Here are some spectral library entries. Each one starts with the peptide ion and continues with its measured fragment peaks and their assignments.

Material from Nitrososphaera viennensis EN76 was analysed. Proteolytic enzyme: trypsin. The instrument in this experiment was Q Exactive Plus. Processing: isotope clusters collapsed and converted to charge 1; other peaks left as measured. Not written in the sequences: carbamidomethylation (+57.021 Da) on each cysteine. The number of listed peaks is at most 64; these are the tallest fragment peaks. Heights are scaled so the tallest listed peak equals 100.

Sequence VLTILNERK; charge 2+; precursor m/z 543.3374
mz 80.050 intensity 10.0
mz 83.502 intensity 3.6
mz 86.097 intensity 81.2 (L/I immonium)
mz 121.195 intensity 4.0
mz 129.102 intensity 11.7 (y1-H2O)
mz 132.423 intensity 3.9
mz 162.252 intensity 4.1
mz 185.165 intensity 100.0 (a2)
mz 187.144 intensity 39.2 (internal LT-CO)
mz 213.160 intensity 53.8 (b2)
mz 215.139 intensity 11.0 (internal LT)
mz 296.197 intensity 9.0 (b3-H2O)
mz 314.208 intensity 11.2 (b3)
mz 405.670 intensity 4.4
mz 495.296 intensity 4.5
mz 546.302 intensity 24.8 (y4)
mz 659.381 intensity 55.3 (y5)
mz 723.163 intensity 5.7
mz 772.465 intensity 18.0 (y6)
mz 846.162 intensity 5.0
mz 873.512 intensity 84.1 (y7)
mz 1019.460 intensity 5.1
Estimated probability: 0.99